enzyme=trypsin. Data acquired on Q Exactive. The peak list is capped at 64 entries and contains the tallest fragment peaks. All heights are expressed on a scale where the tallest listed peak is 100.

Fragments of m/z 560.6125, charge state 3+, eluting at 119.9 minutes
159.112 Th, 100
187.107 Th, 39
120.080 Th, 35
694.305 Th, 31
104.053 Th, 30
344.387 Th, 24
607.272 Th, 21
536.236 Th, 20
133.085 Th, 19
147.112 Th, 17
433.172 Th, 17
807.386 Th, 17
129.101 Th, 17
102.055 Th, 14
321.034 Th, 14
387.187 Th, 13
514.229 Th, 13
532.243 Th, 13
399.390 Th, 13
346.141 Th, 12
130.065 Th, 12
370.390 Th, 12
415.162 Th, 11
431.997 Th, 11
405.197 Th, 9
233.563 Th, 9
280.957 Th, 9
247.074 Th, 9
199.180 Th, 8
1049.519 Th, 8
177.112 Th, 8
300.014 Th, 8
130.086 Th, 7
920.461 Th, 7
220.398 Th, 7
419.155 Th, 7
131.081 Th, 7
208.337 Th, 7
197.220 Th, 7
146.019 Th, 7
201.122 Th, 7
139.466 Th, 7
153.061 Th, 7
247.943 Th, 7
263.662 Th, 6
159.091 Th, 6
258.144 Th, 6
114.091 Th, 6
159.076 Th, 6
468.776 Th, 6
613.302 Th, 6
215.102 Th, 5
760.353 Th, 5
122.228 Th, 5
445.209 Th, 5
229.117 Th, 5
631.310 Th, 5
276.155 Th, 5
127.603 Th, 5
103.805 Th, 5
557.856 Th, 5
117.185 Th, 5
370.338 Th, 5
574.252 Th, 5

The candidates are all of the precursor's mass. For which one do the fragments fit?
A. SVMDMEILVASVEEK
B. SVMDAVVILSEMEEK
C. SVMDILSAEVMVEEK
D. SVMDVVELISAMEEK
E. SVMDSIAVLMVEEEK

D, SVMDVVELISAMEEK.

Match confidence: 99%
Fragment ions:
| m/z | ion |
|---|---|
| 147.112 | y1+ |
| 276.155 | y2+ |
| 405.197 | y3+ |
| 536.236 | y4+ |
| 607.272 | y5+ |
| 694.305 | y6+ |
| 807.386 | y7+ |
| 920.461 | y8+ |
| 1049.519 | y9+ |
| 187.107 | b2+ |
| 433.172 | b4+ |
| 532.243 | b5+ |
| 631.310 | b6+ |
| 760.353 | b7+ |
| 129.101 | y1-H2O+ |
| 130.086 | y1-NH3+ |
| 258.144 | y2-H2O+ |
| 387.187 | y3-H2O+ |
| 415.162 | b4-H2O+ |
| 514.229 | b5-H2O+ |
| 613.302 | b6-H2O+ |
| 159.112 | a2+ |
| 131.081 | SA-CO internal |
| 159.076 | SA internal |
| 201.122 | IS internal |
| 215.102 | DV internal |
| 229.117 | VE internal |
| 247.074 | MD internal |
| 346.141 | VMD internal |
| 419.155 | SAME internal |
| 445.209 | VMDV internal |
| 102.055 | imm E |
| 104.053 | imm M |